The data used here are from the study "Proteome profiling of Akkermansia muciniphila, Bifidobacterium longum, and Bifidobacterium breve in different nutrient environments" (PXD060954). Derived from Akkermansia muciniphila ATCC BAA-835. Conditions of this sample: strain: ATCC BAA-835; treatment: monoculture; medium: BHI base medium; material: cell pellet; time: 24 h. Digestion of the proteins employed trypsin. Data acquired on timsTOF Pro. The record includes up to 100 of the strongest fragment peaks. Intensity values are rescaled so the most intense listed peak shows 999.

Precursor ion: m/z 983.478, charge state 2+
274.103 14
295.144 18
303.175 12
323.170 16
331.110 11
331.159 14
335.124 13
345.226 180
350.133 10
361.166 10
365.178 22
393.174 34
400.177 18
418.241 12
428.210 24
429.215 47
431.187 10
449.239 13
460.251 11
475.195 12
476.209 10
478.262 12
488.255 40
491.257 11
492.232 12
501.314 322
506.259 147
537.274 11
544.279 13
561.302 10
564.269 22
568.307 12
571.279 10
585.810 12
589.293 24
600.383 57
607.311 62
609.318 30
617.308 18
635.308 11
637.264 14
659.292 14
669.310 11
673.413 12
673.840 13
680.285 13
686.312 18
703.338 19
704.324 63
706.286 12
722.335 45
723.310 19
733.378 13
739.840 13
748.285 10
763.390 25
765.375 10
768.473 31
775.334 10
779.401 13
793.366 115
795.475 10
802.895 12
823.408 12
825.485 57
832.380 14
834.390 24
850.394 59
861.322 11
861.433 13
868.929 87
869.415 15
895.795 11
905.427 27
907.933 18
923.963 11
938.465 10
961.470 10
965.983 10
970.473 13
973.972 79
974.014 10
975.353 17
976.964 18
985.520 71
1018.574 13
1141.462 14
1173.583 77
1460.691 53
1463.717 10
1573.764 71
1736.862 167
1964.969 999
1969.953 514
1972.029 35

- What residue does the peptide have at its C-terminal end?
  R (arginine).

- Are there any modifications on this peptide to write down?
  Yes. To report: carbamidomethylation on C11.

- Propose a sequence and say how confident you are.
  GTAYLTDAGMC(+57.02)GPAVGVLGR
Match confidence: 99%
Close rivals: none close

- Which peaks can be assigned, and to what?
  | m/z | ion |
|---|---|
| 345.226 | y3 |
| 365.178 | a4 |
| 393.174 | b4 |
| 449.239 | internal TAYL |
| 478.262 | a5 |
| 488.255 | b5-H2O |
| 501.314 | y5 |
| 506.259 | b5 |
| 589.293 | b6-H2O |
| 600.383 | y6 |
| 607.311 | b6 |
| 704.324 | b7-H2O |
| 722.335 | b7 |
| 765.375 | a8 |
| 768.473 | y8 |
| 793.366 | b8 |
| 825.485 | y9 |
| 832.380 | b9-H2O |
| 850.394 | b9 |
| 868.929 | y17^2+ |
| 985.520 | y10 |
| 1141.462 | b11 |
| 1173.583 | y12 |
| 1460.691 | y15 |
| 1573.764 | y16 |
| 1736.862 | y17 |

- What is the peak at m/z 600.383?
  m/z 600.383 is labelled y6, which refers to the last 6 residues (VGVLGR), charge 1+.